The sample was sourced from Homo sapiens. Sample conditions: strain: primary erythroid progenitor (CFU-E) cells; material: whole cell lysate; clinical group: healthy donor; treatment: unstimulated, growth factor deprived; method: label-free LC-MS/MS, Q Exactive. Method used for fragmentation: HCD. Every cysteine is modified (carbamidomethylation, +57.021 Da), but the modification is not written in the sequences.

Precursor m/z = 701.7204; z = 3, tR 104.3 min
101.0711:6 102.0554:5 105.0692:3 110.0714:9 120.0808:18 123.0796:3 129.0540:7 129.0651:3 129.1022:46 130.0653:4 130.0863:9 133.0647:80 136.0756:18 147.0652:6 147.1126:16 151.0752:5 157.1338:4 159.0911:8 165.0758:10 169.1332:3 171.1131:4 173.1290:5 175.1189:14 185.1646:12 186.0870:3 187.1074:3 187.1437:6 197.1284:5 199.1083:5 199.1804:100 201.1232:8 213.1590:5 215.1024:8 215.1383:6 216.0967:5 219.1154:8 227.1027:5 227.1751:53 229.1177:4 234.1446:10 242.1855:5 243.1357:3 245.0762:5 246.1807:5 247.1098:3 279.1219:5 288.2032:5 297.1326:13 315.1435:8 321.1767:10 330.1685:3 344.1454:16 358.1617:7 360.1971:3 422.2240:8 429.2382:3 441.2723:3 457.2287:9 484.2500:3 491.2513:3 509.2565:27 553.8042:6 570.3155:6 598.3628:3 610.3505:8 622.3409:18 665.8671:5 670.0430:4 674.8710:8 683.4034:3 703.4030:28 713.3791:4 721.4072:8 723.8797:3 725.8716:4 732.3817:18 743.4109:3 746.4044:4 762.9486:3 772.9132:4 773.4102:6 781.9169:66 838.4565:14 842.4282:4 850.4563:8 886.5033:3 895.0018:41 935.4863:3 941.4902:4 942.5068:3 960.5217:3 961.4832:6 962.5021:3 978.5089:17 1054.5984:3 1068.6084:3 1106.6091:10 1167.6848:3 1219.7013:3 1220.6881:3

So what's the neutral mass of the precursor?
It is 2102.139 Da, since (m/z − 1.00728) × 3 gives that value.

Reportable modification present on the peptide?
None.

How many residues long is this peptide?
A total of 19 residues.

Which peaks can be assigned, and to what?
y1 = 147.11; y2 = 234.14; y3 = 321.18; y4 = 422.22; y5 = 509.26; y6 = 622.34; y7 = 721.41; y8 = 850.46; y9 = 978.51; y10 = 1106.61; y10^2+ = 553.80; y11^2+ = 610.35; y12^2+ = 674.87; y13^2+ = 732.38; y14^2+ = 781.92; y15^2+ = 838.46; y16^2+ = 895.00; y1-18 = 129.10; y1-17 = 130.09; y7-18 = 703.40; y9-17 = 961.48; y12-18^2+ = 665.87; y14-18^2+ = 772.91; y14-17^2+ = 773.41; a1 = 102.06; internal VDE = 344.15; internal DEL = 358.16; internal IIVD = 441.27; internal IVDE = 457.23; imm. Q = 101.07

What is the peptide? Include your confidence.
#1 EGKIIVDELKQEVISTSSK (prob. 90%)

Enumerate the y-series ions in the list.
y1, y2, y3, y4, y5, y6, y7, y8, y9, y10, y11, y12, y13, y14, y15 and y16.

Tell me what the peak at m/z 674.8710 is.
m/z 674.8710 = y12^2+; the last 12 residues (ELKQEVISTSSK), charge 2+.

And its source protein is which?
Small ribosomal subunit protein RACK1 (RACK1, P63244), residues 262 to 280.